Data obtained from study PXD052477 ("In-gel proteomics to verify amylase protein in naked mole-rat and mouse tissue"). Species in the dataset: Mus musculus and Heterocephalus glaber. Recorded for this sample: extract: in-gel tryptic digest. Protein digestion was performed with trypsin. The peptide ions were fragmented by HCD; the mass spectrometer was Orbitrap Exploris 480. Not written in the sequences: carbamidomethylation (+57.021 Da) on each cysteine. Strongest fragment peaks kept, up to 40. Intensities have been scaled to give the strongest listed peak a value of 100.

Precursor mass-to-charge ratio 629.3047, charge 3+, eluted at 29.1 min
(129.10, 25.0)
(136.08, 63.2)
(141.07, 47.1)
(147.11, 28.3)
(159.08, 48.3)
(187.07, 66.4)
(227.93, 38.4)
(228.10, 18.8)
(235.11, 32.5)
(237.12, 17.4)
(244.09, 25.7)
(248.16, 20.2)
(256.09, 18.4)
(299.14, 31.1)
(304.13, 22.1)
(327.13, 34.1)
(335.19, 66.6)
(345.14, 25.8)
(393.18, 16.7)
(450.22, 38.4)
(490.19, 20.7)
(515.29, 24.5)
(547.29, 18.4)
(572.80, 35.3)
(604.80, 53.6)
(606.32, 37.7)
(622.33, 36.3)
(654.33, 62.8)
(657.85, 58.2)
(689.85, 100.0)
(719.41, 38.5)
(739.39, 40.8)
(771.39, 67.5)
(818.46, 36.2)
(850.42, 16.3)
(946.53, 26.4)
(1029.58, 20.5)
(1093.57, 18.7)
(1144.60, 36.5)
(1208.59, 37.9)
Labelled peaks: 147.11 -> y(1); 248.16 -> y(2); 335.19 -> y(3); 450.22 -> y(4); 606.32 -> y(5); 719.41 -> y(6); 818.46 -> y(7); 946.53 -> y(8); 1093.57 -> y(9); 547.29 -> y(9)++; 1208.59 -> y(10); 604.80 -> y(10)++; 654.33 -> y(11)++; 689.85 -> y(12)++; 771.39 -> y(13)++; 850.42 -> y(15)++; 187.07 -> b(2); 244.09 -> b(3); 345.14 -> b(4); 129.10 -> y(1)-H2O; 1144.60 -> y(10)-CH4SO; 572.80 -> y(10)-CH4SO++; 622.33 -> y(11)-CH4SO++; 657.85 -> y(12)-CH4SO++; 739.39 -> y(13)-CH4SO++; 327.13 -> b(4)-H2O; 490.19 -> b(5)-H2O; 159.08 -> a(2); 235.11 -> int(YA); 393.18 -> int(GTYA); 136.08 -> imm(Y)
Hits:
* ADGTYAVDM[+15.9949]QVLRN[+0.9840]STK: near certain
Modifications: oxidation on M9 and deamidation on N14
Molecular formula: C78H128N22O30S
Theoretical neutral mass: 1884.8887 Da
Mass error: +1.9 ppm
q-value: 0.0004
Neutral mass: 1884.892 Da
Residues whose order the peaks leave open: A1-D2